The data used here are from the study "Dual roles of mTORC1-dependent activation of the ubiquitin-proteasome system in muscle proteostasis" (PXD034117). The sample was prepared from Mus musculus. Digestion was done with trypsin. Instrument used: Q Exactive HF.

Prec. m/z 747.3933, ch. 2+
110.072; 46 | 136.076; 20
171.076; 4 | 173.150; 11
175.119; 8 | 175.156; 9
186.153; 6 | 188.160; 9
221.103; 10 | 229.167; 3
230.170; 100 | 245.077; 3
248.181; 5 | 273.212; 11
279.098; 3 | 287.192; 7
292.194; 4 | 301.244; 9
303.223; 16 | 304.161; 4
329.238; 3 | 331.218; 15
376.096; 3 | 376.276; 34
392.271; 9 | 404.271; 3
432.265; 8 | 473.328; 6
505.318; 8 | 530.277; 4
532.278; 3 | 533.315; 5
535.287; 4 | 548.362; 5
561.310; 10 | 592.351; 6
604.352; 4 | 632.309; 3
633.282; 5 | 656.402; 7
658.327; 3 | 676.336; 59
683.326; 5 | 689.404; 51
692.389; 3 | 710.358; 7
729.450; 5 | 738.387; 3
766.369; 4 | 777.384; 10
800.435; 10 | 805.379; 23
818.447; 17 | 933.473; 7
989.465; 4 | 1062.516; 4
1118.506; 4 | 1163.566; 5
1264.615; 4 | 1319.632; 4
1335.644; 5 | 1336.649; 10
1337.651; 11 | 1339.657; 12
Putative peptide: (+229.16)-TTEDEPSEK(+229.16)
Probability correct: 0.99
Elemental formula: C57[13C]8H106N12[15N]2O25 | Bonds covered: 8 of 8 | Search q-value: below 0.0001 | Order taken from the database: none
Interpreted peaks:
tag ion 230.170
b4 676.336
y4 689.404
y1 376.276
b5 805.379
y5 818.447
a1 303.223
b1 331.218
b3 561.310
a5 777.384
y5-H2O 800.435
y2 505.318
b2 432.265
y6 933.473
y3 592.351
y8 1163.566
a3 533.315
b8 1118.506
b7 989.465
y7 1062.516
internal ED 245.077
a2 404.271
p-H2O^2 738.387
b4-H2O 658.327